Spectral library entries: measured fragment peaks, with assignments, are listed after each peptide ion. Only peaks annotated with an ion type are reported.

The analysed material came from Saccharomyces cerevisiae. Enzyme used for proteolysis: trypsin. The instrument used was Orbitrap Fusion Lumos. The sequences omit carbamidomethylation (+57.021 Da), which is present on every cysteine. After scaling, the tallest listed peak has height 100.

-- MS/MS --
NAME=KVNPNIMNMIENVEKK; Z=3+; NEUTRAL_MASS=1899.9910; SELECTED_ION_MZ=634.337
129.102 [45.7] = y1-H2O;
212.103 [18.7] = int. NP;
228.134 [27.2] = int. NI;
275.207 [16.9] = y2;
325.186 [18.5] = b3-NH3;
456.245 [13.2] = b8^2+;
487.252 [16.0] = y8-NH3^2+;
536.283 [23.6] = b5-NH3;
553.309 [34.3] = b5;
617.367 [19.7] = y5;
618.312 [17.8] = y10^2+;
649.368 [13.8] = b6-NH3;
666.394 [88.8] = b6;
728.397 [14.6] = y6-H2O;
746.405 [100.0] = y6;
780.402 [26.0] = y13^2+;
797.434 [31.3] = b7;
859.488 [71.9] = y7;
894.454 [13.6] = b8-NH3;
911.478 [67.3] = b8;
990.532 [32.7] = y8;
1042.518 [47.8] = b9;
1087.540 [13.6] = y9-NH3;
1104.571 [54.0] = y9;
1235.615 [16.7] = y10
P(correct): 0.99